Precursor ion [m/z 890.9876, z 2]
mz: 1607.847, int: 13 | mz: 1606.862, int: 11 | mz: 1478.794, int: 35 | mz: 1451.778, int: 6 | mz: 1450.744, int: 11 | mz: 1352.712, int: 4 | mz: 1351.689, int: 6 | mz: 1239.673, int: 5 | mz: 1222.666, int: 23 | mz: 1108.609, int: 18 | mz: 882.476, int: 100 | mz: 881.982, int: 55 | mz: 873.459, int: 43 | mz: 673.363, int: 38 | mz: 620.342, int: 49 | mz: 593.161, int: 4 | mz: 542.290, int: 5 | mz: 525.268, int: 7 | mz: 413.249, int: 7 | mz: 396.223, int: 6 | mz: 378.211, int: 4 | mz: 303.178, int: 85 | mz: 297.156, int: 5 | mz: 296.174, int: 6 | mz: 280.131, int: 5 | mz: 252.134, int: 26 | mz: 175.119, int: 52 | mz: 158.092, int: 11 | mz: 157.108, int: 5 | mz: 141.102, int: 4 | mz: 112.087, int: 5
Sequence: QK[+57.0215]VEPLRAELQEGAR [20%] or [+57.0215]-QKVEPLRAELQEGAR [15%]
Localization is not certain.
Neutral mass: 1779.961 Da
Peak assignments (top candidate): 112.087: Imm-R-NH3, 157.108: y1-H2O, 158.092: y1-NH3, 175.119: y1, 296.174: b2-H2O, 297.156: b2-NH3, 303.178: y3, 396.223: b3-NH3, 413.249: b3, 525.268: b4-NH3, 542.290: b4, 620.342: y11 2+, 673.363: y6, 881.982: p-H2O 2+, 882.476: p-NH3 2+, 1108.609: b9, 1222.666: y11-NH3, 1239.673: y11, 1351.689: y12-NH3, 1450.744: y13-NH3, 1478.794: b12, 1606.862: b14

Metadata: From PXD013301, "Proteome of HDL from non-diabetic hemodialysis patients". Species: Homo sapiens. Sample details: material: HDL from plasma; clinical group: hemodialysis, non-diabetic. For digestion, trypsin was used. MS/MS acquired on Q Exactive.